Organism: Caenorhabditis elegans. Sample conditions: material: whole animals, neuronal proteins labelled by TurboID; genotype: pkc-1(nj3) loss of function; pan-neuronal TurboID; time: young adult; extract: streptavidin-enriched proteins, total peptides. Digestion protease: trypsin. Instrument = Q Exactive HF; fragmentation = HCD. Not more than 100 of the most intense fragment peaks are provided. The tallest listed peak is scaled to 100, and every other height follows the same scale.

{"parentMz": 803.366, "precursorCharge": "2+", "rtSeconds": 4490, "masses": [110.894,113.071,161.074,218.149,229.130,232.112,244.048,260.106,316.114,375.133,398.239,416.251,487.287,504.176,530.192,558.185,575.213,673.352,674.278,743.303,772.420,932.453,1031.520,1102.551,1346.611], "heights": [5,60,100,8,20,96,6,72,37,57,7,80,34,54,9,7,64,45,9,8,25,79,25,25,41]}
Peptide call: [+57.0215]-MADEAVC[+57.0215]VGEAPTAK - 70% / something unlisted - 30%
Observed mass: 1604.717 Da
Peak assignments:
161.074 a(1)
218.149 y(2)
232.112 a(2)
260.106 b(2)
316.114 internal ADE
375.133 b(3)
398.239 y(4)-H2O
416.251 y(4)
487.287 y(5)
504.176 b(4)
575.213 b(5)
673.352 y(7)
674.278 b(6)
772.420 y(8)
932.453 y(9)
1031.520 y(10)
1102.551 y(11)